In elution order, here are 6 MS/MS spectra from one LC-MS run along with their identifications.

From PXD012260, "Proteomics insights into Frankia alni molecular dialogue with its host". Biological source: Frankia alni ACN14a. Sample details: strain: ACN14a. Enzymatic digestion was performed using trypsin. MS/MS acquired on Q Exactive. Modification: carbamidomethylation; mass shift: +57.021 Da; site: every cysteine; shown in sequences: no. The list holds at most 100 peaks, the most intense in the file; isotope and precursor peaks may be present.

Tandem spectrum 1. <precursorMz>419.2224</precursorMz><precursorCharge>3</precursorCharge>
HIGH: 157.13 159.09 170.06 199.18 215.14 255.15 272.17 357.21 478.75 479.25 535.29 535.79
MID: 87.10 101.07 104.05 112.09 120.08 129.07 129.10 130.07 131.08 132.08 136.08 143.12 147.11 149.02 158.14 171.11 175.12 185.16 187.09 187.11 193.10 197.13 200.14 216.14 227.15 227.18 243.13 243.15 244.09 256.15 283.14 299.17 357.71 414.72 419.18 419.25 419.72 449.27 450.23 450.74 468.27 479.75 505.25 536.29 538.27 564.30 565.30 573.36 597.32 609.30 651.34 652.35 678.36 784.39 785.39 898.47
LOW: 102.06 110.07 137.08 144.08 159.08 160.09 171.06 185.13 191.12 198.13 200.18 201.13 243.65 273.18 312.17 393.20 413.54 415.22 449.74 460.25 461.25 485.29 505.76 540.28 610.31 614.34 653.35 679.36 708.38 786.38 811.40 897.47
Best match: WLGADVEGRPR
Confidence: very strong
Other candidates: -
Chemical formula: C55H86N18O16 | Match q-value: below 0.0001 | From protein: Uncharacterized protein (FRAAL0890, Q0RSA8) | Precursor neutral mass: 1254.645 Da
Fragment matches: internal GA-CO (101.07), Imm-E (102.06), Imm-R-NH3 (112.09), internal GA (129.07), internal LG-CO (143.12), Imm-W (159.09), Imm-W isotope (160.09), internal LG (171.11), y1 (175.12), y4++ (243.15), y4++ isotope (243.65), internal GAD (244.09), y2-NH3 (255.15), y2-NH3 isotope (256.15), y2 (272.17), y2 isotope (273.18), y6++ (357.21), y6++ isotope (357.71), precursor-NH3+++ (413.54), y7++ (414.72), y7++ isotope (415.22), y8++ (450.23), y8++ isotope (450.74), y4-NH3 (468.27), y9++ (478.75), y9++ isotope (479.25), y9++ 2nd isotope (479.75), y4 (485.29), y10++ (535.29), y10++ isotope (535.79), y10++ 2nd isotope (536.29), y5-NH3 (597.32), y5 (614.34), y7-NH3 (811.40)
Likely interfering peptide: ILEIGYDSSKK (3+), giving y1 (147.11), b2 (227.18), y4 (449.27), y5 (564.30), y7 (784.39), y8 (897.47)

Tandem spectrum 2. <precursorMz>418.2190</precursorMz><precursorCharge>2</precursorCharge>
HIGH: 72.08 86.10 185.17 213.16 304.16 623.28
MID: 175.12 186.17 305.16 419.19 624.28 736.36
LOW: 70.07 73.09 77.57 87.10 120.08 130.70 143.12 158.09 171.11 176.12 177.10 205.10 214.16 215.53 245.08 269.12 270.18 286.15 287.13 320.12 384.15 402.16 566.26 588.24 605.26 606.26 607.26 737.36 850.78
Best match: VLGFDER
Confidence: very strong
Other candidates: -
Chemical formula: C37H58N10O12 | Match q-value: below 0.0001 | From protein: TfxG-like immunity protein against TfxA-like peptides (FRAAL3947, Q0RIS6) | Precursor neutral mass: 834.423 Da
Fragment matches: Imm-V (72.08), Imm-V isotope (73.09), Imm-L/I (86.10), Imm-L/I isotope (87.10), Imm-F (120.08), internal LG-CO (143.12), y1-NH3 (158.09), internal LG (171.11), y1 (175.12), y1 isotope (176.12), internal GF-CO (177.10), a2 (185.17), a2 isotope (186.17), internal GF (205.10), b2 (213.16), b2 isotope (214.16), internal DE (245.08), b3 (270.18), y2-H2O (286.15), y2-NH3 (287.13), y2 (304.16), y2 isotope (305.16), internal GFD (320.12), y3-NH3 (402.16), y4 (566.26), y5-H2O (605.26), y5-NH3 (606.26), y5-NH3 isotope (607.26), y5 (623.28), y5 isotope (624.28), y6 (736.36), y6 isotope (737.36)

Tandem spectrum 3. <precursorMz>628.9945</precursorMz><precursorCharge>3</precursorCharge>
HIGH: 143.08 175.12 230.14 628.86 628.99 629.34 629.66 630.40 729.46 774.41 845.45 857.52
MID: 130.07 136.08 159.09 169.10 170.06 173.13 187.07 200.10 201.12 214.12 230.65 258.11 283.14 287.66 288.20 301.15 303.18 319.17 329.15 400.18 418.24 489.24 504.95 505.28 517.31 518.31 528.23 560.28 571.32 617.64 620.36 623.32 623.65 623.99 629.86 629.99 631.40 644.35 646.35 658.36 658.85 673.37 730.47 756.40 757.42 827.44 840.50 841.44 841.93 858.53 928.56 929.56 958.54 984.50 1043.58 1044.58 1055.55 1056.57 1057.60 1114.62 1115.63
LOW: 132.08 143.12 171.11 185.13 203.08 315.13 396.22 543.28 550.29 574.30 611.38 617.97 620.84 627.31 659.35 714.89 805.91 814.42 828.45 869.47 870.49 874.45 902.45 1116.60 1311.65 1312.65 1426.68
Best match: WADSGRLPTVLDDAGRR
Confidence: strong
Other candidates: -
Chemical formula: C80H129N27O26 | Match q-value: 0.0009 | From protein: Molybdenum binding protein (modA, Q0RC93) | Precursor neutral mass: 1883.962 Da
Fragment matches: Imm-W (159.09), y1 (175.12), y4++ (230.14), y4++ isotope (230.65), y5++ (287.66), y15+++ (543.28), y10++ (550.29), y5 (574.30), precursor-NH3+++ (623.32), precursor-NH3+++ isotope (623.65), precursor-NH3+++ 2nd isotope (623.99), precursor+++ (628.99), y15-NH3++ (805.91), y15++ (814.42), y16-NH3++ (841.44), y16-NH3++ isotope (841.93), b9 (984.50), b12 (1311.65), b12 isotope (1312.65), b13 (1426.68)
Likely interfering peptide: AAGTLATLAADGAR (2+), giving b2 (143.08), b3 (200.10), y5 (489.24), y6 (560.28), y12 (1116.60)

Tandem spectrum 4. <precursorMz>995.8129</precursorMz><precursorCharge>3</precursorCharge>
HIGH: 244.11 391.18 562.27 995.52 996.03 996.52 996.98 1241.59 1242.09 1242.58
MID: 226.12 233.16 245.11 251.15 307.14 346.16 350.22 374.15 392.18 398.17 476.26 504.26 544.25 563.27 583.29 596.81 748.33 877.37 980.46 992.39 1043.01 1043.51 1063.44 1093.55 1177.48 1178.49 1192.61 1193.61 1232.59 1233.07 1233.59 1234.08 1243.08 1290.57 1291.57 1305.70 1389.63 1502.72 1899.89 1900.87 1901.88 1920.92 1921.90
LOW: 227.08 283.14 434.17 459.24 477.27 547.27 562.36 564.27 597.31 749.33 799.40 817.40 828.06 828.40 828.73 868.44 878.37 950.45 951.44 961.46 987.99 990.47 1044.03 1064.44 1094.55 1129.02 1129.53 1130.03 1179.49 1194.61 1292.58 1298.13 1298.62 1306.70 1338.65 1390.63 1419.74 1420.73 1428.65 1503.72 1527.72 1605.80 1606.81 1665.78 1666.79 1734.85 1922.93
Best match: WGFIPQGDGKPHYLVINADEGEPGTCK
Confidence: very strong
Other candidates: -
Chemical formula: C134H197N35O41S | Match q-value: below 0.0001 | From protein: NADH-quinone oxidoreductase subunit F (nuoF, Q0RRW3) | Precursor neutral mass: 2984.417 Da
Fragment matches: internal PQ (226.12), b2 (244.11), b2 isotope (245.11), internal PQG (283.14), y2 (307.14), y6++ (346.16), b3 (391.18), b3 isotope (392.18), internal PQGD (398.17), a4 (476.26), a4 isotope (477.27), b4 (504.26), y5-H2O (544.25), y5 (562.27), y5 isotope (563.27), b11-H2O++ (583.29), y7 (748.33), y7 isotope (749.33), y8 (877.37), y8 isotope (878.37), y17++ (950.45), y9 (992.39), y19++ (1043.01), y19++ isotope (1043.51), y10 (1063.44), y10 isotope (1064.44), y21++ (1129.02), y21++ isotope (1129.53), y21++ 2nd isotope (1130.03), y11 (1177.48), y11 isotope (1178.49), y11 2nd isotope (1179.49), y23-H2O++ (1232.59), y23-NH3++ (1233.07), y23++ (1241.59), y23++ isotope (1242.09), y23++ 2nd isotope (1242.58), y23++ 3rd isotope (1243.08), y12 (1290.57), y12 isotope (1291.57), y12 2nd isotope (1292.58), y24++ (1298.13), y24++ isotope (1298.62), y13 (1389.63), y13 isotope (1390.63), y14 (1502.72), y14 isotope (1503.72), y15 (1665.78), y15 isotope (1666.79), y17 (1899.89)

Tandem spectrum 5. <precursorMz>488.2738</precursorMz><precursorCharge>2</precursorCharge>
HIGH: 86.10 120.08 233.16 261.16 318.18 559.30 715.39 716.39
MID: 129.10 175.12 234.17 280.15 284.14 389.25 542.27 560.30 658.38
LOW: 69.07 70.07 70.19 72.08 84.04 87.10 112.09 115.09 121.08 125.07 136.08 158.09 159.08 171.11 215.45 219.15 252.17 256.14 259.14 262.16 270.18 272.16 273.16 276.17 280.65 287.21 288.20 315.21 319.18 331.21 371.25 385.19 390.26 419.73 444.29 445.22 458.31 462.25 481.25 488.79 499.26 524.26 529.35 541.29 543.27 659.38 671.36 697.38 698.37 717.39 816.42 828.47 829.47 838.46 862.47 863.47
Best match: FIGVPWTR
Confidence: very strong
Other candidates: -
Chemical formula: C48H70N12O10 | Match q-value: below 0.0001 | From protein: DUF3105 domain-containing protein (FRAAL1258, Q0RRA1) | Precursor neutral mass: 974.533 Da
Fragment matches: Imm-P (70.07), Imm-V (72.08), Imm-L/I (86.10), Imm-L/I isotope (87.10), Imm-R-NH3 (112.09), Imm-F (120.08), Imm-F isotope (121.08), y1-NH3 (158.09), internal IG (171.11), y1 (175.12), a2 (233.16), a2 isotope (234.17), internal PW-CO (256.14), y2-NH3 (259.14), b2 (261.16), b2 isotope (262.16), internal IGV (270.18), y2 (276.17), y4++ (280.15), y4++ isotope (280.65), internal PW (284.14), b3 (318.18), b3 isotope (319.18), internal PWT (385.19), y3-NH3 (445.22), y3 (462.25), y4-H2O (541.29), y4-NH3 (542.27), y4-NH3 isotope (543.27), y4 (559.30), y4 isotope (560.30), y6-H2O (697.38), y6-NH3 (698.37), y6 (715.39), y6 isotope (716.39), y6 2nd isotope (717.39), y7 (828.47), y7 isotope (829.47)
Likely interfering peptide: SAITYIDGDAGILR (3+), giving b2 (159.08), b3 (272.16), y2 (288.20), y4 (458.31), y5 (529.35), y8 (816.42)

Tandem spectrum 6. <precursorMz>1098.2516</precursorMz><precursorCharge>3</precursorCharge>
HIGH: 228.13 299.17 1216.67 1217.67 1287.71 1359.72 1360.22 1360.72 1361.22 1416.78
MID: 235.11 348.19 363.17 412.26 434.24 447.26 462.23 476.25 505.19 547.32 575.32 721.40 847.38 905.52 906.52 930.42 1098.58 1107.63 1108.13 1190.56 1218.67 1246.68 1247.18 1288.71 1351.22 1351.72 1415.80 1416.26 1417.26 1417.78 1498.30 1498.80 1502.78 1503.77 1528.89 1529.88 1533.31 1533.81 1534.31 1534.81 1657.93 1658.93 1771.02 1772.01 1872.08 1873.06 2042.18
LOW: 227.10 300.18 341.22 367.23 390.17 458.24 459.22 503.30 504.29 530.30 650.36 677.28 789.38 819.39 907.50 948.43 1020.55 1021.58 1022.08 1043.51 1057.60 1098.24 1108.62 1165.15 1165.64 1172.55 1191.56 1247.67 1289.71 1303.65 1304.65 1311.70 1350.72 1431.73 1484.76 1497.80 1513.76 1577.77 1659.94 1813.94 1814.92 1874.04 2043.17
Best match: VQAYLPEYDTAGLTIEIKAPVDAIAFSLQR
Confidence: very strong
Other candidates: -
Chemical formula: C151H238N36O46 | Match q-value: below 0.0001 | From protein: Isocitrate dehydrogenase [NADP] (icd, Q0RKL6) | Precursor neutral mass: 3291.733 Da
Fragment matches: internal PE (227.10), b2 (228.13), internal AY (235.11), b3 (299.17), b3 isotope (300.18), internal AYL (348.19), internal QAY (363.17), internal PEY (390.17), a4 (434.24), b4 (462.23), internal QAYL (476.25), y4 (503.30), internal PEYD (505.19), a5 (547.32), b5 (575.32), y5 (650.36), internal PEYDTA (677.28), y6 (721.40), y8 (905.52), y8 isotope (906.52), y9 (1020.55), y19++ (1021.58), y19++ isotope (1022.08), y21++ (1107.63), y21++ isotope (1108.13), y21++ 2nd isotope (1108.62), y22++ (1165.15), y22++ isotope (1165.64), y11 (1216.67), y11 isotope (1217.67), y11 2nd isotope (1218.67), y23++ (1246.68), y23++ isotope (1247.18), y23++ 2nd isotope (1247.67), y12 (1287.71), y12 isotope (1288.71), y12 2nd isotope (1289.71), y25-H2O++ (1350.72), y25-H2O++ isotope (1351.22), y25-H2O++ 2nd isotope (1351.72), y25++ (1359.72), y25++ isotope (1360.22), y25++ 2nd isotope (1360.72), y25++ 3rd isotope (1361.22), y13 (1415.80), y26++ (1416.26), y27++ (1497.80), y27++ isotope (1498.30), y27++ 2nd isotope (1498.80), y14 (1528.89), y14 isotope (1529.88), y28++ (1533.31), y28++ isotope (1533.81), y28++ 2nd isotope (1534.31), y28++ 3rd isotope (1534.81), y15 (1657.93), y15 isotope (1658.93), y15 2nd isotope (1659.94), y16 (1771.02), y16 isotope (1772.01), y17 (1872.08), y19 (2042.18), y19 isotope (2043.17)